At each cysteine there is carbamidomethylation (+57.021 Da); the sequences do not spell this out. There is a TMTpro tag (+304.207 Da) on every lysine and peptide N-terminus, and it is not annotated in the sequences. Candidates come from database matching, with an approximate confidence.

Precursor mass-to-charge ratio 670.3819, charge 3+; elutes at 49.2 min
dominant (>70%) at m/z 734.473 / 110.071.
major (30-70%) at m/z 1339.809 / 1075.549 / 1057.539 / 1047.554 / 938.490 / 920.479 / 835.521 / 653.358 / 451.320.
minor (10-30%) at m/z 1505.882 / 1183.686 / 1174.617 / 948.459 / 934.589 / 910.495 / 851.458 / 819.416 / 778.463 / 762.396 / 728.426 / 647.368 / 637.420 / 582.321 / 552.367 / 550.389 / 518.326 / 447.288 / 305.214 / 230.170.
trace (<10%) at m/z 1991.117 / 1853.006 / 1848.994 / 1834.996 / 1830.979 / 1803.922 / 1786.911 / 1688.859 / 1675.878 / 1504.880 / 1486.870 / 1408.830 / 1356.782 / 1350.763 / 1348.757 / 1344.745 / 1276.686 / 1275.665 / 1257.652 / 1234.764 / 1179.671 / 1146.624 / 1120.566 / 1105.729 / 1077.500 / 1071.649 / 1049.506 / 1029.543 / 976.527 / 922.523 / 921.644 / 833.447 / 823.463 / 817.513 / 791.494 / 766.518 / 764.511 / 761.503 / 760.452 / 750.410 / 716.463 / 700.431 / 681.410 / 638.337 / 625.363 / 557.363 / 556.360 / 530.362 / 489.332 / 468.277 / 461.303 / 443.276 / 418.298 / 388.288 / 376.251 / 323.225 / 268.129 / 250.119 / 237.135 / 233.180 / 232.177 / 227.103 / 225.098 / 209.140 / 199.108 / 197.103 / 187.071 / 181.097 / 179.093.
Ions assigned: y1 at 451.320 | y2 at 550.389 | y3 at 637.420 | y4 at 734.473 | y5 at 835.521 | y6 at 934.589 | y7 at 1071.649 | y10 at 1356.782 | b1 at 468.277 | b2 at 582.321 | b3 at 653.358 | b4 at 750.410 | b5 at 851.458 | b6 at 938.490 | b7 at 1075.549 | b8 at 1174.617 | b9 at 1275.665 | b9^2 at 638.337 | y4-H2O at 716.463 | y5-H2O at 817.513 | b5-H2O at 833.447 | b6-H2O at 920.479 | b7-H2O at 1057.539 | b9-H2O at 1257.652 | a3 at 625.363 | a5 at 823.463 | a6 at 910.495 | a7 at 1047.554 | a8 at 1146.624 | int PT-H2O at 181.097 | int SH-CO at 197.103 | int PT at 199.108 | int HV-CO at 209.140 | int SH at 225.098 | int HV at 237.135 | immonium H at 110.071 | intact tag at 305.214
Shortlist: {"YNAPTSHVTPSVK": "confident"}
Mods: only the fixed ones; Calculated monoisotopic mass: 2008.1239 Da; Explained intensity: 62%; Cleavages seen: 12 of 12; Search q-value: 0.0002; Source protein: C-Jun-amino-terminal kinase-interacting protein 4 (Spag9, A0A0G2K6E8); Protein positions: 582-594; Measured neutral mass: 2008.124 Da; Order not fixed by the main ion series: none

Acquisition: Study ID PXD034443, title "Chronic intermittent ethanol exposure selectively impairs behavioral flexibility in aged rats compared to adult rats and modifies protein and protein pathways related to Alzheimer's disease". The sample was prepared from Rattus norvegicus. Experimental condition: material: hippocampus; time: young adult (8 weeks old at start); tmt mix: ethanol gavage and water gavage rats; fraction: 8. For digestion, trypsin was used. Acquisition was done on Q Exactive HF.